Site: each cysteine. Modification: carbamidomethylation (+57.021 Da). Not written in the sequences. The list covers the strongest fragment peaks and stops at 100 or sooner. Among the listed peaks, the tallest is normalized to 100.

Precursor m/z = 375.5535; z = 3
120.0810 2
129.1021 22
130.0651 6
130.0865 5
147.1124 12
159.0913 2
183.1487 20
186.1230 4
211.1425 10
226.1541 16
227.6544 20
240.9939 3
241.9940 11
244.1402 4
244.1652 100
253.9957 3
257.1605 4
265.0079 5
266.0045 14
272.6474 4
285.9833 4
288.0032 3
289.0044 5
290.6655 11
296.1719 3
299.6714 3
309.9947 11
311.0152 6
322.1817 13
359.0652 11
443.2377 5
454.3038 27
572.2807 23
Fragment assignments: y_1 +K (147.1124), y_2 +P (244.1652), y_4 +PL (454.3038), y_4++ (227.6544), b_3 +AGK (257.1605), b_4 +W (443.2377), b_5 +E (572.2807), y_1-H2O (129.1021), y_1-NH3 (130.0865), y_2-H2O (226.1541), int. PL-CO (183.1487), int. GK (186.1230), int. PL (211.1425), Imm-W (159.0913)
Hits:
* AGKWEVPLPK, 99%
Modified residues: none; Elemental formula: C54H85N13O13; Precursor mass error: -0.3 ppm; Cleavages seen: 6 of 9; Source protein: Ribosome biogenesis protein NSA2 homolog (NSA2, O95478); Location: 114-123; Protein's organism: Homo sapiens; Residues whose order the peaks leave open: A1-K3, P7-L8

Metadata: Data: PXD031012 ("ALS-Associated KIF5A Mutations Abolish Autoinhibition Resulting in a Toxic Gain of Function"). Sample from Homo sapiens. Sample details: strain: SK-N-AS; material: cell lysate; genotype: V5-KIF5A wild type; treatment: anti-V5 immunoprecipitation; time: 24 h after transfection; extract: V5 immunoprecipitate eluate; method: nanoLC C18, positive mode, DDA, Q Exactive. Digest: trypsin.